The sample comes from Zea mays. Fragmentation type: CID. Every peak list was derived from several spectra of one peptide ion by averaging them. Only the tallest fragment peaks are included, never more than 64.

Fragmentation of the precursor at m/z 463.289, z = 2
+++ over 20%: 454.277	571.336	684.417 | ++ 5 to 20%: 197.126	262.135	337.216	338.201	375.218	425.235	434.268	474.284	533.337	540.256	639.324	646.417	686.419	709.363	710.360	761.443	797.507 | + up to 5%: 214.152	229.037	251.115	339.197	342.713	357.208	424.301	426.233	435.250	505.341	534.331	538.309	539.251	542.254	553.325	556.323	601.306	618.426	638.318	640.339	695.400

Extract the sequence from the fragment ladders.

The precursor is at m/z 463.289, its charge is 2+, and its neutral mass is 924.563 Da.

y series, C-terminal residue first, counted from water plus a proton (19.018):
y2 262.135: +243.117 = perhaps D + K, or G + W, or R + S (order unknown)
y3 375.218: +113.083 = L/I
y4 474.284: +99.066 = V
y5 571.336: +97.052 = P
y6 684.417: +113.081 = L/I
y7 797.507: +113.090 = L/I
Difference between MH+ and the last y ion: 128.06 = Q

These steps get as far as QLLPVL<243.117>, leaving the gaps open. Mass does not tell L from I, so L stands for either.

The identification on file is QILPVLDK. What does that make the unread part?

243.117 Da is DK, whose residues add up to 243.122.
The whole peptide comes to 924.564 Da, against 924.563 measured.

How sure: 0.99
Assigned peaks: 262.135 y2, 375.218 y3, 474.284 y4, 571.336 y5, 684.417 y6, 342.713 y6++, 797.507 y7, 357.208 y3-H2O, 553.325 y5-H2O, 337.216 b3-H2O, 338.201 b3-NH3, 434.268 b4-H2O, 435.250 b4-NH3, 533.337 b5-H2O, 646.417 b6-H2O, 761.443 b7-H2O, 214.152 a2, 454.277 precursor-H2O++, 197.126 internal PV, 425.235 internal PVLD, 426.233 internal PVLD isotope, 534.331 b5-H2O isotope